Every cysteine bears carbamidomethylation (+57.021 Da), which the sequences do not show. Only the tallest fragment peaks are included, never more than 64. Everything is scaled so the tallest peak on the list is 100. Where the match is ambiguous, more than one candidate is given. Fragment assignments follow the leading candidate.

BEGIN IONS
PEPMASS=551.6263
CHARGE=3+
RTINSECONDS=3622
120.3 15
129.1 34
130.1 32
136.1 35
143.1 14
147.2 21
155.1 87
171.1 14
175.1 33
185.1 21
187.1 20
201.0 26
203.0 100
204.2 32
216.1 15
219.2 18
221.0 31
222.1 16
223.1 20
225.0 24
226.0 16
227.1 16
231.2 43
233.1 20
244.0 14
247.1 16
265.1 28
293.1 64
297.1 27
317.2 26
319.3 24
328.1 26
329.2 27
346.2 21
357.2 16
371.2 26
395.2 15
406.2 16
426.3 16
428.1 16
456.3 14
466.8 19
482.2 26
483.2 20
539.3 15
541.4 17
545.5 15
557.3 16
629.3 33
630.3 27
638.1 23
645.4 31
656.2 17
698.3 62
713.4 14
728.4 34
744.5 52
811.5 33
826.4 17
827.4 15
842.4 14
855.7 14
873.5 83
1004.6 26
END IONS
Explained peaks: 175.1 = y1, 319.3 = y3, 482.2 = y4, 629.3 = y5, 728.4 = y6, 171.1 = b2, 713.4 = b7, 357.2 = b7 2+, 826.4 = b8, 143.1 = a2, 120.3 = immonium F, 136.1 = immonium Y
Candidates:
1. AVKPDDSLVVFYGSR 99%
Formula: C75H117N19O23
Error: +0.1 ppm
Share of listed intensity explained: 16%
Observed mass: 1651.857 Da
Residues whose order the peaks leave open: A1-V2, K3-S7, G13-S14

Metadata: The biological material was derived from Mycolicibacterium smegmatis. The sample: material: whole cells; medium: Middlebrook 7H9; time: mid-exponential phase (OD600 0.8); genotype: nagA deletion mutant. Digested with trypsin. Instrument: Orbitrap Fusion. Fragment masses are of low resolution, good to about 0.5 m/z.